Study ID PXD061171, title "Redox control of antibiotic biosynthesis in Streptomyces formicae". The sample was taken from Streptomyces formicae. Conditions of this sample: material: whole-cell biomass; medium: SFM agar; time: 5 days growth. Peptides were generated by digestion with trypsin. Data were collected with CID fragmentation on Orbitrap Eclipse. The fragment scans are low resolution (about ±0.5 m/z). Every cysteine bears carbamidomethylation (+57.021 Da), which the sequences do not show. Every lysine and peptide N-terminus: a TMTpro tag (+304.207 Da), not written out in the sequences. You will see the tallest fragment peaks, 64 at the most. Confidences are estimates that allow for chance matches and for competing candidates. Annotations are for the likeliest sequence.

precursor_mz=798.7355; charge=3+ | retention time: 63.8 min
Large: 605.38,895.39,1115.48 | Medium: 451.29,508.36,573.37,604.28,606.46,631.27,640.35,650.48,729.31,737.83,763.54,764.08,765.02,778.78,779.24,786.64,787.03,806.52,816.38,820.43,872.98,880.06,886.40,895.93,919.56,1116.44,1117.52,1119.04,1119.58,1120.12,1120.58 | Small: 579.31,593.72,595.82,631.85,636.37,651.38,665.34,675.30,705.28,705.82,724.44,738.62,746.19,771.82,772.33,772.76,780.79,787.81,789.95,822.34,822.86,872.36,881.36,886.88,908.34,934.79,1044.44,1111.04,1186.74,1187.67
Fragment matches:
m/z 451.29: y1
m/z 508.36: y2
m/z 605.38: y3
m/z 606.46: y3 iso1
m/z 640.35: y10^2
m/z 705.28: b10-H2O^2
m/z 763.54: y5
m/z 816.38: b12^2
m/z 820.43: y6
m/z 886.40: b14-H2O^2
m/z 895.39: b14^2
m/z 1044.44: b6
m/z 1115.48: b7
m/z 1116.44: b7 iso1
Candidates, best first:
  FDM[+15.9949]SDQAPQSFGGTPGK [90%]
PTMs: oxidation on M3 | Calculated monoisotopic mass: 2393.1819 Da | Explained intensity: 39% | Bond coverage: 7 of 16 | Source protein: Alpha-glucosides-binding periplasmic protein AglE (KY5_3136, A0A291Q9P4) | Protein positions: 414-430 | Precursor neutral mass: 2393.185 Da